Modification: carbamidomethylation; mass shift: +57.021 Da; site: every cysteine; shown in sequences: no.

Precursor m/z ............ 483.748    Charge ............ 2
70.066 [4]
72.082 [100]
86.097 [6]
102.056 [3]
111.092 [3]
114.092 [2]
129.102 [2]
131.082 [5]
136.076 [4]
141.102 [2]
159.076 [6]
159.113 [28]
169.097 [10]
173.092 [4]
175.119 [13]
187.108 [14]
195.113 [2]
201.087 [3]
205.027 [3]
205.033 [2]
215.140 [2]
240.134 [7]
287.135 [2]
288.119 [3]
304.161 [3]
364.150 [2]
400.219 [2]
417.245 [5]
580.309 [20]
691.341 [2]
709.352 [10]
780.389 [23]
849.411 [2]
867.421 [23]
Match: VSAEYLER
Estimated confidence: 0.99
Alternative assignments: none close
Mods: none; Matched intensity: 93%; Bonds covered: 7 of 7; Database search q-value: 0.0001; Neutral mass: 965.481 Da; Order not fixed by the main ion series: none
Marked peaks:
72.082	imm. V
86.097	imm. L/I
102.056	imm. E
131.082	internal SA-CO
136.076	imm. Y
159.076	internal SA
159.113	a2
169.097	b2-H2O
173.092	internal AE-CO
175.119	y1
187.108	b2
201.087	internal AE
240.134	b3-H2O
287.135	y2-NH3
288.119	internal SAE
304.161	y2
364.150	internal AEY
400.219	y3-NH3
417.245	y3
580.309	y4
691.341	y5-H2O
709.352	y5
780.389	y6
849.411	y7-H2O
867.421	y7

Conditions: The peptides come from proteins digested with trypsin. Data were collected on Q Exactive.